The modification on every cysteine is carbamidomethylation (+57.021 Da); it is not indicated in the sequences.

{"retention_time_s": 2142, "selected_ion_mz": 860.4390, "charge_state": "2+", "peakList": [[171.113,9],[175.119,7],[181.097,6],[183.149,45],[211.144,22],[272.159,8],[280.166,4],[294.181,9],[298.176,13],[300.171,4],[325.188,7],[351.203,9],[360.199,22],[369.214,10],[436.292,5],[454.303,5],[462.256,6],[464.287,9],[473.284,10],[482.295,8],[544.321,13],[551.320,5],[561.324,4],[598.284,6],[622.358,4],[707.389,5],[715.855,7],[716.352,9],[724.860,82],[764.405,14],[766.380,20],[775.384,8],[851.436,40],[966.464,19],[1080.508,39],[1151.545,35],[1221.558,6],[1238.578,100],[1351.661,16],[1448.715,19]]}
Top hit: LGTPISANDSGYALGQR
Certainty: 99%
Molecular formula: C73H118N22O26; Calculated monoisotopic mass: 1718.8588 Da; Error: +2.7 ppm; Bonds covered: 14 of 16; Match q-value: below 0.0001; From protein: DNA helicase II (uvrD, A0A6L9JIE3); Observed mass: 1718.863 Da; Stretches of unproven order: L1-G2, G15-Q16
Peak labels:
- b2, 171.11
- y1, 175.12
- int(PI-CO), 183.15
- int(PI), 211.14
- b3, 272.16
- int(PIS-H2O), 280.17
- int(PIS), 298.18
- b4-H2O, 351.20
- y3, 360.20
- b4, 369.21
- a5, 454.30
- b5-H2O, 464.29
- y4, 473.28
- b5, 482.30
- y5, 544.32
- b6-H2O, 551.32
- int(PISAND), 598.28
- b7-H2O, 622.36
- y6, 707.39
- y14-H2O^2, 715.86
- y14-NH3^2, 716.35
- y14^2, 724.86
- y7, 764.41
- y15-H2O^2, 766.38
- y15^2, 775.38
- y8, 851.44
- y9, 966.46
- y10, 1080.51
- y11, 1151.55
- y12-NH3, 1221.56
- y12, 1238.58
- y13, 1351.66
- y14, 1448.72

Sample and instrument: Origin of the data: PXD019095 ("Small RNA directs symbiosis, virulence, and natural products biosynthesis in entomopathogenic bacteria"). Organism: Photorhabdus laumondii. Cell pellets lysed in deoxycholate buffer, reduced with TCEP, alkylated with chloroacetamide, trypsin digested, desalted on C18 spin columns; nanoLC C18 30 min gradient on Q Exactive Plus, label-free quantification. Proteolysis: trypsin.